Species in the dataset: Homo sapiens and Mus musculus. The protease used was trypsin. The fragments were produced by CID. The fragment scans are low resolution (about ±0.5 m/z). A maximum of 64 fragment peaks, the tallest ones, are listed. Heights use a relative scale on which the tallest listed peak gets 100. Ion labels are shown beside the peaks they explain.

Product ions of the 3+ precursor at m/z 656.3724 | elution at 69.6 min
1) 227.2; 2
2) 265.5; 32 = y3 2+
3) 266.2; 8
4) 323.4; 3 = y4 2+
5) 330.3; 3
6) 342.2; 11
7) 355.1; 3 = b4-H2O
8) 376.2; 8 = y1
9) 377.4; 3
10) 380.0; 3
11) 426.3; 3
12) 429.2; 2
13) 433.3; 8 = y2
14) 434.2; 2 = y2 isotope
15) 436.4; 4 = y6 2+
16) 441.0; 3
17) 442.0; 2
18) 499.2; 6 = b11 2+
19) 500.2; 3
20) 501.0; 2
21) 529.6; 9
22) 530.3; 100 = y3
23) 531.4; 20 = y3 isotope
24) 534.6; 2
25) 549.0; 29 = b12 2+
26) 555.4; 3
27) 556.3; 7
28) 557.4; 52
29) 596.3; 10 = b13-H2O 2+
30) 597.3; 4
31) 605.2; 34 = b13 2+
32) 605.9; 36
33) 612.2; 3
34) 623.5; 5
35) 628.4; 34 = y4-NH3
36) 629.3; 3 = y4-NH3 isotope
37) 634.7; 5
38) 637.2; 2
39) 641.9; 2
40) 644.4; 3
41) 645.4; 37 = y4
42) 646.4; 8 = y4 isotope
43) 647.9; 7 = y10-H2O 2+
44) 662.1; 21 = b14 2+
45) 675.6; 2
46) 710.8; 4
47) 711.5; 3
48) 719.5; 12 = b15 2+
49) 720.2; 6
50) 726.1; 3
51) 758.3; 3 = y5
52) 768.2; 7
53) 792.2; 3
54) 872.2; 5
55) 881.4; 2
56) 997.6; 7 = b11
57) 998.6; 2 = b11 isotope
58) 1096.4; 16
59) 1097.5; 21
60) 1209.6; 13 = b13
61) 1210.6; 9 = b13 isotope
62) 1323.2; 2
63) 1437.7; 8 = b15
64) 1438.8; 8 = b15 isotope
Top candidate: TLASAGGPDNLVLLDPGK[+229.1629]
Assignment confidence: 0.90
Alternatives: none in contention
Modifications: a TMT 6/10/11-plex tag on K18
Monoisotopic mass: 1966.0938 Da
Error: +0.8 ppm
Cleavages seen: 7 of 17
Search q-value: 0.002
Source protein: Alpha-adducin (Add1, Q9QYC0)
Protein's organism: Mus musculus
Precursor neutral mass: 1966.095 Da
Order taken from the database: T1-L11